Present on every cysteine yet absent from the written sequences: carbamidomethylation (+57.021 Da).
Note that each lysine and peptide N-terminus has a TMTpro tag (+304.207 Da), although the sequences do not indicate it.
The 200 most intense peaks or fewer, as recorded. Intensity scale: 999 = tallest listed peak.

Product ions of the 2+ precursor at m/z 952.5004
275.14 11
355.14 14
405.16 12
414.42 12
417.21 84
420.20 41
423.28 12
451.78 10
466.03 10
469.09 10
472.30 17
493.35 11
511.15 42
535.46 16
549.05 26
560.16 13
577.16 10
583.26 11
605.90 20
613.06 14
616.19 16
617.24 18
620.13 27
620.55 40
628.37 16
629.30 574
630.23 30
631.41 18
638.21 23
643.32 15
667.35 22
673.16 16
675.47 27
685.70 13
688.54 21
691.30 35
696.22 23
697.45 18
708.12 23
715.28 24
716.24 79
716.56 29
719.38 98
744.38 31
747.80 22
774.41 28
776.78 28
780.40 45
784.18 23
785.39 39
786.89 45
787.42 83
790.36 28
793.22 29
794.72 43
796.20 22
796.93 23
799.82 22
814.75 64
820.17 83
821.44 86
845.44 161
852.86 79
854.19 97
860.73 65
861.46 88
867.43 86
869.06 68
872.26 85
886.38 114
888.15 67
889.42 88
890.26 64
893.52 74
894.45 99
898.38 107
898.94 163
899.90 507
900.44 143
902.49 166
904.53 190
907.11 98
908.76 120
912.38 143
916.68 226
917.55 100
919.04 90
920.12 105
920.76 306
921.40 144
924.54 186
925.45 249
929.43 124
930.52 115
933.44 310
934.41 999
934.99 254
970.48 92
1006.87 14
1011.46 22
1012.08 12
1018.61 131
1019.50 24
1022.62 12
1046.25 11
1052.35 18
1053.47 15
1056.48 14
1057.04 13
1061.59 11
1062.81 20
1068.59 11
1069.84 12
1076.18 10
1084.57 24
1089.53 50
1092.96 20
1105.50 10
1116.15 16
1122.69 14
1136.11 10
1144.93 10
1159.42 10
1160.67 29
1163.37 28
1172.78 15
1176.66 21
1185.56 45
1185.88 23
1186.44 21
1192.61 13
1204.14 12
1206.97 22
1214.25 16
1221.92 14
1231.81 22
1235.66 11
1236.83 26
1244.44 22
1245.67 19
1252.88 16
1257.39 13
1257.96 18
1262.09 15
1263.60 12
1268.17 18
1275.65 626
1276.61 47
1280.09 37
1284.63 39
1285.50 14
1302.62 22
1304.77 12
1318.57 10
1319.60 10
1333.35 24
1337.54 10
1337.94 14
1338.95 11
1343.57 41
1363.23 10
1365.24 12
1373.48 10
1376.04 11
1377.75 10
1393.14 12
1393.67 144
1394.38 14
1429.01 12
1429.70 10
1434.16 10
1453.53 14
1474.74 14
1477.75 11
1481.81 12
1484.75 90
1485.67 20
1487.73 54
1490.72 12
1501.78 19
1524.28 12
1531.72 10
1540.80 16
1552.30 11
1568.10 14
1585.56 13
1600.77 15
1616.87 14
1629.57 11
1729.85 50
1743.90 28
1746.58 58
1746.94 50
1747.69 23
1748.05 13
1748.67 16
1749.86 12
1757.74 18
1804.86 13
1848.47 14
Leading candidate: DEAVTVVAADPDLER
Conf.: confident
Mods: only the fixed ones
Elemental formula: C75[13C]7H135N19[15N]2O30
Calculated monoisotopic mass: 1902.9859 Da
Explained intensity: 22%
Bond coverage: 10 of 14
Protein: Probable DNA 3'-5' helicase RecG (KY5_5747, A0A291QH50)
Protein positions: 1044-1058
Species: Streptomyces formicae
Observed mass: 1902.986 Da
Order taken from the database: E2-A3, P11-D12, L13-E14
Assigned peaks: 417.21 (y3), 420.20 (b1), 620.13 (b3), 629.30 (y5), 630.23 (y5 isotope), 691.30 (a4), 719.38 (b4), 744.38 (y6), 820.17 (b5), 886.38 (y8), 902.49 (b6-NH3), 1018.61 (b7), 1019.50 (b7 isotope), 1084.57 (y10), 1089.53 (b8), 1160.67 (b9), 1185.56 (y11), 1275.65 (b10), 1276.61 (b10 isotope), 1284.63 (y12), 1285.50 (y12 isotope), 1484.75 (y14), 1485.67 (y14 isotope), 1487.73 (b12), 1729.85 (b14)

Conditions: Sample species: Streptomyces formicae. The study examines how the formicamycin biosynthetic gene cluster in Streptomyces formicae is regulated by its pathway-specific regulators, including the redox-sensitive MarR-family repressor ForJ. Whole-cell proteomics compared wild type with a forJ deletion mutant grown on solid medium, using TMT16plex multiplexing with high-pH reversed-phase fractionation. Sample details: material: whole-cell biomass; medium: SFM agar; time: 5 days growth. Protease for the digest: trypsin. Fragmentation was carried out by CID, with Orbitrap Eclipse as the instrument. Fragment m/z values are accurate only to about 0.5.